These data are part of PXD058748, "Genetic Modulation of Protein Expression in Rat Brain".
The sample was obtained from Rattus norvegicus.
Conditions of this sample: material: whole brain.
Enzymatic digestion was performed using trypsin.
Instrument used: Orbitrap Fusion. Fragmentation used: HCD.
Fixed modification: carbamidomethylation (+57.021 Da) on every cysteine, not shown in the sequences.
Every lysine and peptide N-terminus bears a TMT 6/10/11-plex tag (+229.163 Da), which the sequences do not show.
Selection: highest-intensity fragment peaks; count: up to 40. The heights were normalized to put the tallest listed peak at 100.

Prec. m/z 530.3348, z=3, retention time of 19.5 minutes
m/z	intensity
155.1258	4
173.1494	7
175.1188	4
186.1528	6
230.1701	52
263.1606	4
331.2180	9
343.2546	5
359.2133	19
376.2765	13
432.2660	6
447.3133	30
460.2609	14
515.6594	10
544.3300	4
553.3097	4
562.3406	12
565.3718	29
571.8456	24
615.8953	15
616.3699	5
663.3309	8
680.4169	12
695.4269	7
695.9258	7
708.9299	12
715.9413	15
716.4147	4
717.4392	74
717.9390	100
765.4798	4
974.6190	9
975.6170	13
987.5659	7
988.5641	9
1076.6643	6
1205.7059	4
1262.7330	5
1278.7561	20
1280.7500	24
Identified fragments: 376.28: y1, 447.31: y2, 562.34: y3, 565.37: y6^2, 615.90: y7^2, 359.21: b1, 460.26: b2, 571.85: b6^2, 544.33: y3-18, 331.22: a1, 432.27: a2, 230.17: cleaved tag
Call: ETPLKDAK, 99%
Molecular formula: C63[13C]12H128N13[15N]3O20
Calculated monoisotopic mass: 1587.9804 Da
Intensity explained: 37%
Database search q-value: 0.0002
Protein match: Microtubule-associated protein 1B (Map1b, P15205)
Location: 701-708